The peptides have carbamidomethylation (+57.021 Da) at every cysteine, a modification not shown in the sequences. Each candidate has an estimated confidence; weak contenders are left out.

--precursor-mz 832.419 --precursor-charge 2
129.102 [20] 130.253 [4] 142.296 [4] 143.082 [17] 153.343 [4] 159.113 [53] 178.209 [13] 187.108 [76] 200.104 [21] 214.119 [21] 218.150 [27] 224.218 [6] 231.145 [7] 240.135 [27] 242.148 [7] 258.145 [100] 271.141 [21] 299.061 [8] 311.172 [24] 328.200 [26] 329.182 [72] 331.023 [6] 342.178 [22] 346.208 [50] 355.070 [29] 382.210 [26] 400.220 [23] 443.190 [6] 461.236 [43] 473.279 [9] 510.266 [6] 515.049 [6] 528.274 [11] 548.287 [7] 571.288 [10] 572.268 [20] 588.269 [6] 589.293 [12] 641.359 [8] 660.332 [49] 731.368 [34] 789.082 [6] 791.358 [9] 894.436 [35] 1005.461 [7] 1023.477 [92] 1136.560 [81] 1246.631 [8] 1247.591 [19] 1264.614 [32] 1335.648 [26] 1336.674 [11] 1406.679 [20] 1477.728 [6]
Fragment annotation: {"218.150": "y2", "346.208": "y3", "461.236": "y4", "589.293": "y5", "660.332": "y6", "731.368": "y7", "894.436": "y8", "1023.477": "y9", "1136.560": "y10", "1264.614": "y11", "1335.648": "y12", "1406.679": "y13", "1477.728": "y14", "187.108": "b2", "258.145": "b3", "329.182": "b4", "400.220": "b5", "528.274": "b6", "641.359": "b7", "328.200": "y3-H2O", "572.268": "y5-NH3", "1005.461": "y9-H2O", "1247.591": "y11-NH3", "240.135": "b3-H2O", "311.172": "b4-H2O", "382.210": "b5-H2O", "510.266": "b6-H2O", "159.113": "a2", "143.082": "internal-AA", "200.104": "internal-AQ", "214.119": "internal-AAA", "242.148": "internal-QI", "271.141": "internal-AAQ", "342.178": "internal-AAAQ", "443.190": "internal-AQN[+0.9840]Q"}
Hits:
- SVAAAQIEYAAQN[+0.9840]QKA - confident
PTMs: deamidation on N13 | Molecular formula: C71H114N20O26 | Calculated mass: 1662.8213 Da | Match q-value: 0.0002 | Source protein: Eukaryotic translation initiation factor 3 subunit M (LOC113508254, A0A7E5X1G5) | Precursor neutral mass: 1662.823 Da | Order taken from the database: S1-V2, K15-A16

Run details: Species in the dataset: Spodoptera frugiperda and Trichoplusia ni. The sample: strain: High Five; material: cells; extract: tryptic peptides, high pH reversed-phase prefractionated; method: MaxQuant Andromeda peak list, HCD FTMS. Digestion protease: trypsin. The software merged each recognised isotope cluster into one peak at charge 1.